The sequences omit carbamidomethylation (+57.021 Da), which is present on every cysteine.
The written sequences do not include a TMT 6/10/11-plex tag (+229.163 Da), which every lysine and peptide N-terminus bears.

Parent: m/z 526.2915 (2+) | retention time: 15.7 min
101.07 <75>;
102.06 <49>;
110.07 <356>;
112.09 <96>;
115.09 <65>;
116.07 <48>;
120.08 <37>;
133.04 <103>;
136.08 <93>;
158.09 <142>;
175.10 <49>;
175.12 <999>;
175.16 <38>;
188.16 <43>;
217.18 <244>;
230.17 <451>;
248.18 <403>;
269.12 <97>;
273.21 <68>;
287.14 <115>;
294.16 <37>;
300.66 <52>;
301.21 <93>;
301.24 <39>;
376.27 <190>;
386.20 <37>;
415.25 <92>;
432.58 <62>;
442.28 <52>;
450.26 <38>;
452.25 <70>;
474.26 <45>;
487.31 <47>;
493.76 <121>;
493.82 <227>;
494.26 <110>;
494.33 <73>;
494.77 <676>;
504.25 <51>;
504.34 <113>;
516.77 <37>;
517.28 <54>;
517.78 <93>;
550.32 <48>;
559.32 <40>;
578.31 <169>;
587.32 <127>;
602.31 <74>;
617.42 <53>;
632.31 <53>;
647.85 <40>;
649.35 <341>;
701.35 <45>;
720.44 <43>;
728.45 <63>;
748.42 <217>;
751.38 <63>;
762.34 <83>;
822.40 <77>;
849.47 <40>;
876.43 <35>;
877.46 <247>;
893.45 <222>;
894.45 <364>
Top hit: ANYAVER 0.99
Calculated mass: 1050.5661 Da; Explained intensity: 42%; Source protein: Transducin beta-like protein 3 (Tbl3, Q5U2W5); Position in protein: 13-19; Protein's organism: Rattus norvegicus; Observed mass: 1050.568 Da
Peak labels: 102.06 -> immonium E, 112.09 -> immonium R-NH3, 136.08 -> immonium Y, 158.09 -> y1-NH3, 175.12 -> y1, 230.17 -> whole tag, 273.21 -> a1, 287.14 -> y2-NH3, 301.21 -> b1, 386.20 -> y3-NH3, 415.25 -> b2, 474.26 -> y4, 517.28 -> precursor-H2O++, 517.78 -> precursor-NH3++, 550.32 -> a3, 578.31 -> b3, 649.35 -> b4, 748.42 -> b5, 751.38 -> y6, 849.47 -> a6, 877.46 -> b6

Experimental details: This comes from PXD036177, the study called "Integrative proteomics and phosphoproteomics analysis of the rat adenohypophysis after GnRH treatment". Sample organism: Rattus norvegicus. Sample details: material: adenohypophysis; multiplexed conditions: negative control and GnRH (gonadorelin) treated. The proteins had been digested by trypsin. Instrument = Q Exactive HF; fragmentation = HCD.